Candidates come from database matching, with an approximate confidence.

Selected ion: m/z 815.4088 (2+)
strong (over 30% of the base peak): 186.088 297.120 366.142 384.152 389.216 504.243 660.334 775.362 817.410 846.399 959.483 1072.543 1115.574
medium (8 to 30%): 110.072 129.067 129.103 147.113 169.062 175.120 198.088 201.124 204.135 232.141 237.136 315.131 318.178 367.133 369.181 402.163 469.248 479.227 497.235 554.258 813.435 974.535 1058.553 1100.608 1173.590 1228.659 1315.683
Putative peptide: EGQSIGVIADGVDANGK
Posterior probability: 99%
Elemental formula: C67H112N20O27 | Theoretical neutral mass: 1628.8006 Da | Precursor mass error: +1.5 ppm | Bond coverage: 13 of 16 | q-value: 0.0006 | Residues the ladder does not order: E1-Q3, G11-V12
Assignments:
  147.113 y1
  204.135 y2
  318.178 y3
  389.216 y4
  504.243 y5
  660.334 y7
  775.362 y8
  846.399 y9
  959.483 y10
  1058.553 y11
  1115.574 y12
  1228.659 y13
  1315.683 y14
  315.131 b3
  402.163 b4
  129.103 y1-H2O
  169.062 b2-H2O
  297.120 b3-H2O
  384.152 b4-H2O
  497.235 b5-H2O
  554.258 b6-H2O
  186.088 internal-GQ
  201.124 internal-SI

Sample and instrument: Proteins were cut into peptides with trypsin. Spectra were acquired by HCD fragmentation.